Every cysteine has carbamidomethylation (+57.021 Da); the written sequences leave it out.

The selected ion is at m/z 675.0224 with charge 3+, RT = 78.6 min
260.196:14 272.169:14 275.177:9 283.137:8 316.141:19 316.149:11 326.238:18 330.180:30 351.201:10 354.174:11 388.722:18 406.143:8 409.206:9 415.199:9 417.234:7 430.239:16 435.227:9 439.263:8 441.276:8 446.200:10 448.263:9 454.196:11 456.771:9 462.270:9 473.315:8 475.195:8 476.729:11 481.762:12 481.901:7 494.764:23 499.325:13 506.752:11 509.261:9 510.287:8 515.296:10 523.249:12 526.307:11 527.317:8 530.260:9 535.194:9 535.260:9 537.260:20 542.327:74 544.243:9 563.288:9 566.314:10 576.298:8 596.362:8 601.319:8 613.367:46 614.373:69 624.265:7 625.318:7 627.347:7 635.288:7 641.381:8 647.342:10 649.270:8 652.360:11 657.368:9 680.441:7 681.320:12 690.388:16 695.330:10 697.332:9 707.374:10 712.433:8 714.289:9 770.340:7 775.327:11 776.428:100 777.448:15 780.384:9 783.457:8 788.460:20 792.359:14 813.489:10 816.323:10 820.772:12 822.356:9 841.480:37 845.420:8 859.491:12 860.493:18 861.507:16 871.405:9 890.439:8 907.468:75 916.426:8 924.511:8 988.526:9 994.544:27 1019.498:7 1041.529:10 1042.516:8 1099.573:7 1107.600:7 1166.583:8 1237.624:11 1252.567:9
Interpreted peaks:
260.196  y2
283.137  int APN
316.149  int SDL
326.238  b3
354.174  int APNA
388.722  y7(2+)
446.200  int YAPN
473.315  b4
542.327  y5
613.367  y6
657.368  b6-18
776.428  y7
788.460  b7
841.480  b8-18
859.491  b8
890.439  y8-17
907.468  y8
988.526  b9
1099.573  b10-17
Proposed peptide: IVIFSDLAEQMYAPNAIK
Estimated probability: 0.99
Molecular formula: C93H147N21O27S; Backbone bonds with an ion: 10 of 17; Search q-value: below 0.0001; Order taken from the database: I1-I3, S5-L7, P14-A16, I17-K18

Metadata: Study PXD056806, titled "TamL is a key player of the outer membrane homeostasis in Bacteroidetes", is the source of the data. The sample was obtained from Flavobacterium johnsoniae. The sample: medium: CYE medium. The sample was digested using trypsin. MS used: timsTOF Pro.